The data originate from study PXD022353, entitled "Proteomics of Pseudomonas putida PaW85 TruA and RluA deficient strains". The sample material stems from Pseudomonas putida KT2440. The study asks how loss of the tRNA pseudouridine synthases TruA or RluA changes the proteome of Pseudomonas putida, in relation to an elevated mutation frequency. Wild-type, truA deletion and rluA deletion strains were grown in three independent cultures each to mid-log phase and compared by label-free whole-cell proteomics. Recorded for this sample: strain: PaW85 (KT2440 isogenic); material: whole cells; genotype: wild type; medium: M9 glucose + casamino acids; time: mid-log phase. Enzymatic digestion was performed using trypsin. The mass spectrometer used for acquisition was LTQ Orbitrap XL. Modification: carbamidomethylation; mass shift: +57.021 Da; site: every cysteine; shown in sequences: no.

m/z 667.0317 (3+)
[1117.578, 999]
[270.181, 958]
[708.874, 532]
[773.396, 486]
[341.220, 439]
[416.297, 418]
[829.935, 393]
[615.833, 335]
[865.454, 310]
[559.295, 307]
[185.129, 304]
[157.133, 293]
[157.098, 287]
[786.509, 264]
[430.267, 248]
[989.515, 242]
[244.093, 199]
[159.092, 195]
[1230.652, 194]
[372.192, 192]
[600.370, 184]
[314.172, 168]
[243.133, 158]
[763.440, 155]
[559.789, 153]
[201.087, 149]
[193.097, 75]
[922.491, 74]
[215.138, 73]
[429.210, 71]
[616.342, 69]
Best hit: GVLAIEWLGACQGLDLRK, confident, 99%
Modifications: only the fixed ones; Chemical formula: C89H147N25O25S; Calculated monoisotopic mass: 1998.0721 Da; Error: +0.6 ppm; Backbone bonds with an ion: 9 of 17; Neutral mass: 1998.073 Da; Order taken from the database: G1-V2, G9-A10, C11-D15, L16-K18
Fragment assignments: 416.297: y3+ | 989.515: y8+ | 1117.578: y10+ | 559.295: y10++ | 1230.652: y11+ | 615.833: y11++ | 708.874: y12++ | 773.396: y13++ | 829.935: y14++ | 865.454: y15++ | 157.098: b2+ | 270.181: b3+ | 341.220: b4+ | 157.133: LA-CO internal | 185.129: LA internal | 215.138: IE-CO internal | 243.133: IE internal | 314.172: AIE internal | 429.210: IEW internal | 159.092: imm W